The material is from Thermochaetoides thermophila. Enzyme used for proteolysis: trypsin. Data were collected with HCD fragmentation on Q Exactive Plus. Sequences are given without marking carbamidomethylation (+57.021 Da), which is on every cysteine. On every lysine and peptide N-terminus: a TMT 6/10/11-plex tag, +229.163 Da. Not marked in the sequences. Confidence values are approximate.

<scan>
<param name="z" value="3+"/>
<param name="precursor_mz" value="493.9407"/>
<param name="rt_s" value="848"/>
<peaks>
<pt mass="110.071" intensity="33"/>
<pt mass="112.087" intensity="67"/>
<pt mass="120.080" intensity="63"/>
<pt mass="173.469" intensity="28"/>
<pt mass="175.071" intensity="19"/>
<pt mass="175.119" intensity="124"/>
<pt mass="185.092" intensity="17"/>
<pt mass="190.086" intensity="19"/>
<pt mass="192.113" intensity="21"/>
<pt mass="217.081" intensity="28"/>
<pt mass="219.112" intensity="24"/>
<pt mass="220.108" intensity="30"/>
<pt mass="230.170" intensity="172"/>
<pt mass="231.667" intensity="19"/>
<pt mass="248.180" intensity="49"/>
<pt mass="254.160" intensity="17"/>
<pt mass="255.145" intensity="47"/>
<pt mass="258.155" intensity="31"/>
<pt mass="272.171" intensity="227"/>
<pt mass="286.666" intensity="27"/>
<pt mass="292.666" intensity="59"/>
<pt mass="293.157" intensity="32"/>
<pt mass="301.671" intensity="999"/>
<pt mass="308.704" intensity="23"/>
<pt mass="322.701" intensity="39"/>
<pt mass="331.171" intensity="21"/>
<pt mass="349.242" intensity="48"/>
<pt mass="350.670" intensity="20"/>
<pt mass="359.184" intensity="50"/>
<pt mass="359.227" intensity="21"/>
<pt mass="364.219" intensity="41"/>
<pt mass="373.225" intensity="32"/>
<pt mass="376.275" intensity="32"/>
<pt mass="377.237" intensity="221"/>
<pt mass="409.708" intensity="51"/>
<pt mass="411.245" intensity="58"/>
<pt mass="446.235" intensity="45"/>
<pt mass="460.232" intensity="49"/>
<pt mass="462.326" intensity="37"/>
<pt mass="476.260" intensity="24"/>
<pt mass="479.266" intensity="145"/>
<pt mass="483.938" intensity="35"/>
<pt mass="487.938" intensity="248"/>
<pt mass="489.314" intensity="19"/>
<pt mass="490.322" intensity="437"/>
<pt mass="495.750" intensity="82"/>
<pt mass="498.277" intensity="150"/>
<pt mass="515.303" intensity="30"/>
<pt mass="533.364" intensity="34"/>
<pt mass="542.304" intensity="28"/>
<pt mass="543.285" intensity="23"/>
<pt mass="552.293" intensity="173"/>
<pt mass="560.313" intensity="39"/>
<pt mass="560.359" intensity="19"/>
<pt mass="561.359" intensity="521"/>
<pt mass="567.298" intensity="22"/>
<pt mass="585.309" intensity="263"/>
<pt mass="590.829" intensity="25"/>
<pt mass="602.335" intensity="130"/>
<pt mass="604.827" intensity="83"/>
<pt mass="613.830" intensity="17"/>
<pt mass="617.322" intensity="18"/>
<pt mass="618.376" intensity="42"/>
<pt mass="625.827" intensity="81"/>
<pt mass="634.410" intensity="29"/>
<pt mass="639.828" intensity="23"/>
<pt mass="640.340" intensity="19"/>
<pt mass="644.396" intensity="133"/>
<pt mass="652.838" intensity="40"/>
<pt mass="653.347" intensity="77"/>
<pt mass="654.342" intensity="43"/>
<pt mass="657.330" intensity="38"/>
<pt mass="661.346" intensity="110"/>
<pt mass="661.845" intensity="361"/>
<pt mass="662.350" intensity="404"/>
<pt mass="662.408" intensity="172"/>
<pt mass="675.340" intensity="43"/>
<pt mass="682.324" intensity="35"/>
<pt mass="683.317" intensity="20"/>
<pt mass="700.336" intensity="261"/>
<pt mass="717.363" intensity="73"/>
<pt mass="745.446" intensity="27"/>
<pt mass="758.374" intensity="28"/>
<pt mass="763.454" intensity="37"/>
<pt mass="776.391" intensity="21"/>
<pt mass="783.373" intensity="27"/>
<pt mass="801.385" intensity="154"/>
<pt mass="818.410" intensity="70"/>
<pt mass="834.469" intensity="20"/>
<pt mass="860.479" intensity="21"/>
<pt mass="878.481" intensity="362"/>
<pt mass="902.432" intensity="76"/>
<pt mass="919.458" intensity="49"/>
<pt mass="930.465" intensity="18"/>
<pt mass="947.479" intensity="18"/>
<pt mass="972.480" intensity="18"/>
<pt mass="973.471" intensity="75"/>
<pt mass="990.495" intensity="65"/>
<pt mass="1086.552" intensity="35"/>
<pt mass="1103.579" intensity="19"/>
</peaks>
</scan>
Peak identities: 112.087 [immonium R-NH3]; 120.080 [immonium F]; 175.071 [internal SS]; 175.119 [y1]; 217.081 [internal TD]; 230.170 [cleaved tag]; 254.160 [y2-H2O]; 255.145 [y2-NH3]; 258.155 [y4++]; 272.171 [y2]; 292.666 [y5-H2O++]; 293.157 [y5-NH3++]; 301.671 [y5++]; 331.171 [internal SSR]; 349.242 [a1]; 350.670 [y6-NH3++]; 359.184 [y6++]; 377.237 [b1]; 409.708 [y7++]; 411.245 [y3-NH3]; 460.232 [y8++]; 462.326 [a2]; 487.938 [precursor-H2O+++]; 490.322 [b2]; 495.750 [y9++]; 498.277 [y4-NH3]; 515.303 [y4]; 533.364 [a3]; 543.285 [y10-H2O++]; 552.293 [y10++]; 561.359 [b3]; 585.309 [y5-NH3]; 602.335 [y5]; 604.827 [b9++]; 634.410 [a4]; 644.396 [b4-H2O]; 653.347 [b10++]; 662.408 [b4]; 700.336 [y6-NH3]; 717.363 [y6]; 745.446 [b5-H2O]; 763.454 [b5]; 801.385 [y7-NH3]; 818.410 [y7]; 878.481 [b6]; 902.432 [y8-NH3]; 919.458 [y8]; 972.480 [y9-H2O]; 973.471 [y9-NH3]; 990.495 [y9]; 1086.552 [y10-NH3]; 1103.579 [y10]
Call: FLATTDSSRPR
Estimated probability: 99%
Alternatives: -
PTMs: only the fixed ones; Error: -2.8 ppm; Matched intensity: 73%; Bonds covered: 9 of 10; Source protein: Leucine carboxyl methyltransferase 1 (CTHT_0034300, G0S661); Position in protein: 126-136; Measured neutral mass: 1478.800 Da; Residues whose order the peaks leave open: S8-R9